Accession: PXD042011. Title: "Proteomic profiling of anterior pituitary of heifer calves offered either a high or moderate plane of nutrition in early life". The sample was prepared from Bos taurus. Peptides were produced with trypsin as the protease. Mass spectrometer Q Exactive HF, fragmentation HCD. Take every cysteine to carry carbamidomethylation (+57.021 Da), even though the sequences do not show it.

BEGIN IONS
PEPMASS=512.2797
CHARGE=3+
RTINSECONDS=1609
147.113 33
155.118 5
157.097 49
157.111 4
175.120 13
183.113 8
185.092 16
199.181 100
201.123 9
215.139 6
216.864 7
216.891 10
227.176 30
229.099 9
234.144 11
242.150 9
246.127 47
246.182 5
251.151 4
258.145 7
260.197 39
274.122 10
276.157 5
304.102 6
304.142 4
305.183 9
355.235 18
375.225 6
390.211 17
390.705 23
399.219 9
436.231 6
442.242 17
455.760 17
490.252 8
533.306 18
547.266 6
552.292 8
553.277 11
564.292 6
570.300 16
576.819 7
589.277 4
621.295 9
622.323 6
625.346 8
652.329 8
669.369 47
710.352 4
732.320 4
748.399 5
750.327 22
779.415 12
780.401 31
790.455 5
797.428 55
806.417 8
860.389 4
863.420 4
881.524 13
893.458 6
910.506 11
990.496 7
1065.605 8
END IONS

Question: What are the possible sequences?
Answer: {"GVEPSPSPVRPGDIK": "99%"}

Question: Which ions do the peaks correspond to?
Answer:
b2: 157.10
y2: 260.20
y1: 147.11
y10²⁺: 533.31
y8: 881.52
b11²⁺: 552.29
y10: 1065.61
y12²⁺: 625.35
y11²⁺: 576.82
a3: 258.15
y3: 375.23

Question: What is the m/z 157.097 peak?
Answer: The peak at m/z 157.097 is the ion b2, which here means the first 2 residues (GV), charge 1+.

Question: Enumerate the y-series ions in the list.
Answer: y1, y2, y3, y8, y10, y11 and y12.

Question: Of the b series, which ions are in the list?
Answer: b2 and b11.

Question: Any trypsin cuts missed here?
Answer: None.